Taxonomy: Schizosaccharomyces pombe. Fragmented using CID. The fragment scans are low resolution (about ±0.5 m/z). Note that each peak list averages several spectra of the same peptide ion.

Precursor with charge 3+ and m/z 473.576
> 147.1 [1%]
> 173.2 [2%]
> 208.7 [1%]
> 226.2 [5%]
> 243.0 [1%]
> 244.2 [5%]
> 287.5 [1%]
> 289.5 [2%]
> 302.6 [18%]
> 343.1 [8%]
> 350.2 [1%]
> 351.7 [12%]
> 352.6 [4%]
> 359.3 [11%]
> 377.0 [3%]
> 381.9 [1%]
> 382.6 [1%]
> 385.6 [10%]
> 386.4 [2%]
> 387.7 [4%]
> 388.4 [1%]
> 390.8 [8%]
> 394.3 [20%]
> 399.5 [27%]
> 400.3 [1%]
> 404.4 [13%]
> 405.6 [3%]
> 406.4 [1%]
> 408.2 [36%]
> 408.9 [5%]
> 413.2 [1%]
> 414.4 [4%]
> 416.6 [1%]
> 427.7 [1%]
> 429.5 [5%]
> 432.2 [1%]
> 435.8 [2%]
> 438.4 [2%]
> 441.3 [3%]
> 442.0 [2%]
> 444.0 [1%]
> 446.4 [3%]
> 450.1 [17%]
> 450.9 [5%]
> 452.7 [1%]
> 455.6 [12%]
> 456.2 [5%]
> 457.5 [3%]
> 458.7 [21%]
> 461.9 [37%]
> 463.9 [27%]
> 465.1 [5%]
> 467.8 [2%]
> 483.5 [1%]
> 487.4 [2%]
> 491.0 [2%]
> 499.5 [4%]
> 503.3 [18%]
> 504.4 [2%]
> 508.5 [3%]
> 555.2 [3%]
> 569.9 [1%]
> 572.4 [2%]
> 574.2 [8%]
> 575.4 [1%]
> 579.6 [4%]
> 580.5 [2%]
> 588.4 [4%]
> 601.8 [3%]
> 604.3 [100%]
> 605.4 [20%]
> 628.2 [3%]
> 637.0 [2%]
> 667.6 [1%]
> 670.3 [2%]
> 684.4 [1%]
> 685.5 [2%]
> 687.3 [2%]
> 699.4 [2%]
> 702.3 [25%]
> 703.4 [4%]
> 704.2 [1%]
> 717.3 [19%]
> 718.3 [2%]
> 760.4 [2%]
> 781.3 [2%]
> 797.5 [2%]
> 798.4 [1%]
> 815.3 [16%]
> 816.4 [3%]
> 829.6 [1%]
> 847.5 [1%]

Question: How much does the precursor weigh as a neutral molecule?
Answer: Evaluating 3 × (m/z − 1.00728) gives 1417.706 Da.

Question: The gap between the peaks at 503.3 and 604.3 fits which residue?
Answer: Here the gap is 101.0, a match for threonine (T) with its residue mass of 101.0.

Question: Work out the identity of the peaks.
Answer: 244.2 is b(2); 302.6 is y(6)++; 343.1 is b(6)-NH3++ or b(6)-H2O++; 351.7 is b(6)++; 359.3 is y(7)++; 408.2 is b(7)++; 458.7 is b(8)++; 503.3 is y(5); 504.4 is y(5) iso1; 574.2 is b(5); 588.4 is y(11)++; 604.3 is y(6); 605.4 is y(6) iso1; 699.4 is y(7)-H2O; 702.3 is b(6); 703.4 is b(6) iso1; 717.3 is y(7); 718.3 is y(7) iso1; 815.3 is b(7); 816.4 is b(7) iso1

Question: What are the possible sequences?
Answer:
* DKTNDQITVDAAK, probability 99%

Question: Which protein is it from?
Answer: Probable isocitrate dehydrogenase [NADP], mitochondrial (idp1, O14254), residues 81 to 93.

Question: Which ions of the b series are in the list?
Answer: b2, b5, b6, b7 and b8.